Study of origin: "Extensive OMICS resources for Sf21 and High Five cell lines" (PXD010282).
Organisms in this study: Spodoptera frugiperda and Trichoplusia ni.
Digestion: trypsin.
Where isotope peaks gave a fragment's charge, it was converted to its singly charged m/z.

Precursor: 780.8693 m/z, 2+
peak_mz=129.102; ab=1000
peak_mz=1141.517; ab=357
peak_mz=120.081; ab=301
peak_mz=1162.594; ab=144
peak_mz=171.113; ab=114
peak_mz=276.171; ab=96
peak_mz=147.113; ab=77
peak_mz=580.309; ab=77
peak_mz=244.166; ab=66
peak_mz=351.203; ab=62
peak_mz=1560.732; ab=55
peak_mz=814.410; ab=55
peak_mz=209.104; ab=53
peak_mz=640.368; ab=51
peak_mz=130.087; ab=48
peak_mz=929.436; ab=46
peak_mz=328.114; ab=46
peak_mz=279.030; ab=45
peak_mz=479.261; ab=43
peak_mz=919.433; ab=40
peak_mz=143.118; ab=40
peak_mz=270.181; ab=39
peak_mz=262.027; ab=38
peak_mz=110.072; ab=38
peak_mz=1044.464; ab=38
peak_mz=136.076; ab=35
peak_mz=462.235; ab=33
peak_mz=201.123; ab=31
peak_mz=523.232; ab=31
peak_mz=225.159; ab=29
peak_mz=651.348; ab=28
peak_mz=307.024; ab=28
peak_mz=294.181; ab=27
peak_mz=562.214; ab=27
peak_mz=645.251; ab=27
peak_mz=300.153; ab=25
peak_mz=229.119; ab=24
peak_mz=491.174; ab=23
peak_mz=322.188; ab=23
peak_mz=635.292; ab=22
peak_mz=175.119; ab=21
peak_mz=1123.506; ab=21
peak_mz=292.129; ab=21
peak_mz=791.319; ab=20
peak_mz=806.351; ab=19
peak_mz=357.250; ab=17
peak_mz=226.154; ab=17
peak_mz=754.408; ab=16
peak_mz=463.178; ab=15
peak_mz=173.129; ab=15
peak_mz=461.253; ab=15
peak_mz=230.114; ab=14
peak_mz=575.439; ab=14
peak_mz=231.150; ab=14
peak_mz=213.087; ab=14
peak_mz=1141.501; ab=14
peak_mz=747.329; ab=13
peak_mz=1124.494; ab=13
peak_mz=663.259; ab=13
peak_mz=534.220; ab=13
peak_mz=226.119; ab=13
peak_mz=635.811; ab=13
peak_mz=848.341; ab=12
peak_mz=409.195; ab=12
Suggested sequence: SGFKPDDYATQGFK
How sure: secure, 99%
Mods: none; Precursor mass error: -1.0 ppm; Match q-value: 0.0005
Assigned peaks: y1 = 147.113, y2 = 294.181, y3 = 351.203, y4 = 479.261, y5 = 580.309, y6 = 651.348, y7 = 814.410, y8 = 929.436, y9 = 1044.464, y10 = 1141.517, b3 = 292.129, b7 = 747.329, y1-H2O = 129.102, y1-NH3 = 130.087, y2-H2O = 276.171, y4-H2O = 461.253, y4-NH3 = 462.235, y10-H2O = 1123.506, y10-NH3 = 1124.494, precursor = 1560.732, PDD internal = 328.114, PDDY internal = 491.174, PDDYA internal = 562.214, PDDYAT internal = 663.259, immonium F = 120.081, immonium Y = 136.076